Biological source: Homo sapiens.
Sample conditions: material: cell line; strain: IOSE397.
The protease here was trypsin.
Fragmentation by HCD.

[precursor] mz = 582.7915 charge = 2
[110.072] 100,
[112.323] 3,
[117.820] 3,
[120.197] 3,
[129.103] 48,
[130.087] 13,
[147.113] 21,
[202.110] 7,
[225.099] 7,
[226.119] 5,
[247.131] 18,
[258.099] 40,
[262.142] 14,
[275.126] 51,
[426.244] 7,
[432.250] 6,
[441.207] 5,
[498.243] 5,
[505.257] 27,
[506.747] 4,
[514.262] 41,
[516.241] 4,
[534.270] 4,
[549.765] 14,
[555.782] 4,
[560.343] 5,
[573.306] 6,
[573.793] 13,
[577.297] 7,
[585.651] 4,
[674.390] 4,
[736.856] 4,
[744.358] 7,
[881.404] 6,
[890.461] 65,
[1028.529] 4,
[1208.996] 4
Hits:
  HHSENKGLDK - 99%
Modifications: none; Elemental formula: C48H77N17O17; Calculated monoisotopic mass: 1163.5683 Da; Share of listed intensity explained: 74%; Bond coverage: 7 of 9; Source protein: Vesicle-associated membrane protein 7 (VAMP7, P51809); Location: 116-125; Protein's organism: Homo sapiens; Measured neutral mass: 1163.568 Da; Residues whose order the peaks leave open: S3-E4, G7-L8
Ion assignments:
110.072,imm H
129.103,y1-H2O+
130.087,y1-NH3+
147.113,y1+
225.099,int HS
247.131,a2+
262.142,y2+
275.126,b2+
432.250,y4+
505.257,y9-H2O++
514.262,y9++
560.343,y5+
573.793,precursor-H2O++
674.390,y6+
890.461,y8+